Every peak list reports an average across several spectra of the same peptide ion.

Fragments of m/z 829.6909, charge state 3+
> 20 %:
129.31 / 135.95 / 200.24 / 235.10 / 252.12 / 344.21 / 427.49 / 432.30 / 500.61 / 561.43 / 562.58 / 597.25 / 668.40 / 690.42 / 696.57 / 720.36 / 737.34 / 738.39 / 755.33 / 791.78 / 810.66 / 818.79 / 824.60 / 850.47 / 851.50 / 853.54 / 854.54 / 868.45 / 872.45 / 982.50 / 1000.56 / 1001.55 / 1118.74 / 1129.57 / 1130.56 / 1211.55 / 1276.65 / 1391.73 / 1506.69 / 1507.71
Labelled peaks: 1000.56 (y7) | 853.54 (y6) | 737.34 (b7-H2O) | 235.10 (b2-NH3) | 690.42 (y5) | 755.33 (b7) | 1129.57 (y8) | 1001.55 (y7 iso1) | 868.45 (b8) | 252.12 (b2) | 561.43 (y4) | 850.47 (b8-H2O) | 135.95 (imm(Y)) | 854.54 (y6 iso1) | 1506.69 (y11) | 1211.55 (b11) | 1276.65 (y9) | 1507.71 (y11 iso1) | 810.66 (y12++) | 668.40 (b6) | 432.30 (y3) | 851.50 (b8-H2O iso1) | 738.39 (b7-H2O iso1) | 1130.56 (y8 iso1) | 696.57 (y10++) | 597.25 (b5) | 1118.74 (y18++) | 1391.73 (y10) | 791.78 (y19+++) | 982.50 (y7-H2O) | 427.49 (y6++)
Interpretation: NHDDDASILDDFEFYEEREK (99%)
Modifications: none; Calculated mass: 2486.0510 Da; Share of listed intensity explained: 85%; Backbone bonds with an ion: 15 of 19

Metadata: Biological source: Zea mays. MS/MS fragmentation: HCD. Expect fragment mass errors of up to 0.5 m/z.